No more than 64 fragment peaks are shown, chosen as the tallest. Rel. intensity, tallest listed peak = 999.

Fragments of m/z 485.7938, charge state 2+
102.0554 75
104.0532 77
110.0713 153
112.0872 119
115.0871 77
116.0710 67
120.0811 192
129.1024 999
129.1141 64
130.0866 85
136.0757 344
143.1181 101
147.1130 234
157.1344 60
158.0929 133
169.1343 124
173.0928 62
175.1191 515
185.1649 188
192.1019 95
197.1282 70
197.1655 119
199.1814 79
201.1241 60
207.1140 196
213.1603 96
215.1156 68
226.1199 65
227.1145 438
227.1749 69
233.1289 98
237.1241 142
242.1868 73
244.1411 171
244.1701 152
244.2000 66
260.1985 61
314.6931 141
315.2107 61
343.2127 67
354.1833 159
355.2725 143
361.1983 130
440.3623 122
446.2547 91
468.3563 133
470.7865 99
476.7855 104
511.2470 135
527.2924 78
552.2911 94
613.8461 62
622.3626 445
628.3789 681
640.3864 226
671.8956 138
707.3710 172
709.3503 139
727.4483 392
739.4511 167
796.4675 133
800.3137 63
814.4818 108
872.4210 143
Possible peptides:
1. SRVPSLVGR 99%
Modified residues: none
Calculated monoisotopic mass: 969.5720 Da
Error: +1.1 ppm
Taxon: Methanococcus maripaludis
Cleavage: one end was not made by the enzyme
Annotation:
102.0554 75 none
104.0532 77 none
110.0713 153 none
112.0872 119 imm R-NH3
115.0871 77 none
116.0710 67 none
120.0811 192 none
129.1024 999 none
129.1141 64 imm R
130.0866 85 none
136.0757 344 none
143.1181 101 none
147.1130 234 none
157.1344 60 none
158.0929 133 y1-NH3
169.1343 124 none
173.0928 62 none
175.1191 515 y1
185.1649 188 none
192.1019 95 none
197.1282 70 none
197.1655 119 none
199.1814 79 none
201.1241 60 none
207.1140 196 none
213.1603 96 none
215.1156 68 y2-NH3
226.1199 65 none
227.1145 438 b2-NH3
227.1749 69 none
233.1289 98 none
237.1241 142 none
242.1868 73 none
244.1411 171 b2
244.1701 152 none
244.2000 66 none
260.1985 61 none
314.6931 141 y6++
315.2107 61 a3
343.2127 67 b3
354.1833 159 none
355.2725 143 none
361.1983 130 none
440.3623 122 none
446.2547 91 none
468.3563 133 none
470.7865 99 none
476.7855 104 precursor-H2O++
511.2470 135 none
527.2924 78 b5
552.2911 94 none
613.8461 62 none
622.3626 445 b6-H2O
628.3789 681 y6
640.3864 226 b6
671.8956 138 none
707.3710 172 none
709.3503 139 none
727.4483 392 y7
739.4511 167 b7
796.4675 133 b8
800.3137 63 none
814.4818 108 none
872.4210 143 none

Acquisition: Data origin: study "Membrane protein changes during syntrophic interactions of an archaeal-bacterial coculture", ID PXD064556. Species listed for the study: Nitratidesulfovibrio vulgaris str. Hildenborough and Methanococcus maripaludis S2. The sample: treatment: monoculture; material: whole cells; medium: CCMA medium, anaerobic, 37 °C; time: stationary phase. Protease used: trypsin. The mass spectrometer used was Orbitrap Exploris 480, with HCD as the fragmentation method.